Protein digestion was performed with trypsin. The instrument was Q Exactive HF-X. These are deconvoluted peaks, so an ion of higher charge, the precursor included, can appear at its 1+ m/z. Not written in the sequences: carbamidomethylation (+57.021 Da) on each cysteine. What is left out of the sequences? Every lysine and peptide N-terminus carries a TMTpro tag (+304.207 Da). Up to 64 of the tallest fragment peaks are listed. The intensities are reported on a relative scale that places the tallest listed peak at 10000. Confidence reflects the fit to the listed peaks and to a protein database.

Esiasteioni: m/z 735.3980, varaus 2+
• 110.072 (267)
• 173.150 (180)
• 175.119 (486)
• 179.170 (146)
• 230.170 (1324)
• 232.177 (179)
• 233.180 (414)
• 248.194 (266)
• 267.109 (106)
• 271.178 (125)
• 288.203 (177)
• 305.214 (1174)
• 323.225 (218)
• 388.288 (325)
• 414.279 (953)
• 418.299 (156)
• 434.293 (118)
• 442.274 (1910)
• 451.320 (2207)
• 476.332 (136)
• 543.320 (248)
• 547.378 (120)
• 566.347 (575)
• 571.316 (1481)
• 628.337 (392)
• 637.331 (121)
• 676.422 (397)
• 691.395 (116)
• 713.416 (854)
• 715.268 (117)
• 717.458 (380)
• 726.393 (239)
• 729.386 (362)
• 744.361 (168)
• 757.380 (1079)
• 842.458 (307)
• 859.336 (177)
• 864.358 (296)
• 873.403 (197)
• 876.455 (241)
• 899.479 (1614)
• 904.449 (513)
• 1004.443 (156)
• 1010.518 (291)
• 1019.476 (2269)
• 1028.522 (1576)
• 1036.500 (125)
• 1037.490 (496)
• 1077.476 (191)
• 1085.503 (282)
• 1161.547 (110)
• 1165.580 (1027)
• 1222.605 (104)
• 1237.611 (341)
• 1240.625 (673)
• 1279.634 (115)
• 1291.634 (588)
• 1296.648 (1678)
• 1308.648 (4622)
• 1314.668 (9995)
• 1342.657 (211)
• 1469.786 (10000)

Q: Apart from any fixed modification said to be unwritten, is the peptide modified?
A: No modification to report.

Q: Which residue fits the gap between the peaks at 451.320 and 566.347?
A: Difference 115.027, in line with aspartate (D) (residue mass 115.027).

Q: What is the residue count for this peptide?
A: It contains 7 residues.

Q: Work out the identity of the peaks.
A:
ion	m/z
H immonium	110.072
tag ion	305.214
a1+	414.279
y1-NH3+	434.293
b1+	442.274
y1+	451.320
a2+	543.320
y2+	566.347
b2+	571.316
b3+	628.337
y3+	713.416
precursor-H2O++	726.393
a4+	729.386
b4+	757.380
y4+	842.458
a5+	876.455
y5+	899.479
b5+	904.449
y6-H2O+	1010.518
b6+	1019.476
y6+	1028.522
precursor+	1469.786

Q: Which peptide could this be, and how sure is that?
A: HEGEFDK
Match confidence: very strong

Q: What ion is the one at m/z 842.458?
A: m/z 842.458 is labelled y4+, which refers to the last 4 residues (EFDK), charge 1+.

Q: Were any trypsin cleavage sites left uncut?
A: No site was missed.

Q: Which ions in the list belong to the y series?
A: y1, y2, y3, y4, y5 and y6.

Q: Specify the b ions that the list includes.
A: b1, b2, b3, b4, b5 and b6.